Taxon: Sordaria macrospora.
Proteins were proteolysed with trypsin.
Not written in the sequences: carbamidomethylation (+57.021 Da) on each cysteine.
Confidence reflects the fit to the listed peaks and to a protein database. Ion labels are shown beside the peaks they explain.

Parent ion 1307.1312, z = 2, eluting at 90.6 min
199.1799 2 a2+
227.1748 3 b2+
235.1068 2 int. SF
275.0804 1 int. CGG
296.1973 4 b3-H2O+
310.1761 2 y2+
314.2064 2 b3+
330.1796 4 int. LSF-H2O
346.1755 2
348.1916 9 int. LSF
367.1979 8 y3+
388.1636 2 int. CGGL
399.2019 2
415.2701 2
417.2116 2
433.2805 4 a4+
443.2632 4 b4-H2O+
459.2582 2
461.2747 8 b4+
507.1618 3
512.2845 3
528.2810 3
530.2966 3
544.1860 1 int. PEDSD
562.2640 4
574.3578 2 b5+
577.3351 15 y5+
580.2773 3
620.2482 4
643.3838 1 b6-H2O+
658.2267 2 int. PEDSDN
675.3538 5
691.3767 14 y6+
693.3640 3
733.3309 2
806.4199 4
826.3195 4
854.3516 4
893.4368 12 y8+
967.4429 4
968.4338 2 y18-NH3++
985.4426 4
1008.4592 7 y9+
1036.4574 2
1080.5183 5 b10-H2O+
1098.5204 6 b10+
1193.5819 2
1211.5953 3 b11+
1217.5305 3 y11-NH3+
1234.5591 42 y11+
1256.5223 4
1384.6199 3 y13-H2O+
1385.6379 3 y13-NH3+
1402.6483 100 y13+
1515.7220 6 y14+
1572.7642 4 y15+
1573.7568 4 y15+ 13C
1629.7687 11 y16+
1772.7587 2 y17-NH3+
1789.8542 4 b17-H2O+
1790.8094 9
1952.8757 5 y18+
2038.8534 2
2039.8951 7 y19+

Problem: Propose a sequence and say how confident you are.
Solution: ILSFLSYCGGLPAPEDSDNPLGYK (very strong, 99%)

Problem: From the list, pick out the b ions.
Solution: b2, b3, b4, b5, b10 and b11.